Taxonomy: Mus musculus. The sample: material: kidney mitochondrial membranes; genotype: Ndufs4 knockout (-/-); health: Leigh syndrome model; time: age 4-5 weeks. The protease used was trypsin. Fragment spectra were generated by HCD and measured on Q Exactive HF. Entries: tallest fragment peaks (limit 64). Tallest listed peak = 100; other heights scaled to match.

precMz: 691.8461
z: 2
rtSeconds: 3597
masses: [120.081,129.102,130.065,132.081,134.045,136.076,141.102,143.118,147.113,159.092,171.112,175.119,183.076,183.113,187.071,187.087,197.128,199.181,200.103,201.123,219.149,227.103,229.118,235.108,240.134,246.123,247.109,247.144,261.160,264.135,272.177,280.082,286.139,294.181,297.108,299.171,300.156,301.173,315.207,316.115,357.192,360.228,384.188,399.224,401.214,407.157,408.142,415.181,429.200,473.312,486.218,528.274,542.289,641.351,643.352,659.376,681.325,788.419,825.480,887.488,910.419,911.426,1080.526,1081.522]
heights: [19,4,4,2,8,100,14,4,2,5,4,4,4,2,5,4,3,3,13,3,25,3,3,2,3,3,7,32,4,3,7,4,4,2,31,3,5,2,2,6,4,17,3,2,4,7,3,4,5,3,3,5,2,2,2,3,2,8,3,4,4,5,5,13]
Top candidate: VFLLGEEVAQYD, probability 0.99
Elemental formula: C64H95N13O21
Calculated mass: 1381.6765 Da
Intensity explained: 67%
Taxon: Mus musculus
Precursor neutral mass: 1381.678 Da
Interpreted peaks: imm(F) 120.081, y1 134.045, imm(Y) 136.076, internal-LG-CO 143.118, internal-LG 171.112, internal-GE 187.071, internal-AQ 200.103, internal-EV-CO 201.123, a2 219.149, internal-EV 229.118, b2 247.144, internal-FL 261.160, y2 297.108, internal-VAQ 299.171, internal-LGE 300.156, internal-GEE 316.115, b3 360.228, y3-H2O 407.157, y3-NH3 408.142, internal-GEEV 415.181, internal-LGEE 429.200, b4 473.312, b6 659.376, b7 788.419, b8 887.488